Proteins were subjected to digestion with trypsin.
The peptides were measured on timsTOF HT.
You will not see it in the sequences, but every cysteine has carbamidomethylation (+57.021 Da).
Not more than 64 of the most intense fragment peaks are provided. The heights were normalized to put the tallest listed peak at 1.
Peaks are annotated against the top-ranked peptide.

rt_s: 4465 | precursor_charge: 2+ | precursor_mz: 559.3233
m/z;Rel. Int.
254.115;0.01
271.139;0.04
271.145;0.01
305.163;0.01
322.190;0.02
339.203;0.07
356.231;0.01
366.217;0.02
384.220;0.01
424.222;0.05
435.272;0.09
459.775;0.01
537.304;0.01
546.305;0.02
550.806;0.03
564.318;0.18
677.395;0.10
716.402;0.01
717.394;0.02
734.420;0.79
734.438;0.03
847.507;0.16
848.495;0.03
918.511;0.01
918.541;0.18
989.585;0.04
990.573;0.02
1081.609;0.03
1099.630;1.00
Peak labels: 254.115 [b3-NH3]; 271.139 [b3]; 305.163 [y2-NH3]; 322.190 [y2]; 339.203 [y5^2]; 356.231 [a4]; 366.217 [b4-H2O]; 384.220 [b4]; 424.222 [b5-NH3]; 435.272 [y3]; 459.775 [y8^2]; 537.304 [b6-NH3]; 546.305 [y4-H2O]; 550.806 [precursor-NH3^2]; 564.318 [y4]; 677.395 [y5]; 716.402 [y6-H2O]; 717.394 [y6-NH3]; 734.420 [y6]; 847.507 [y7]; 918.541 [y8]; 989.585 [y9]
Likeliest peptide: QAAIGLEIFR
Estimated confidence: confident, 99%
Lower-ranked matches: -
Modifications: none
Error: +2.6 ppm
Bonds covered: 8 of 9
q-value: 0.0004
Observed mass: 1116.632 Da
Residues the ladder does not order: F9-R10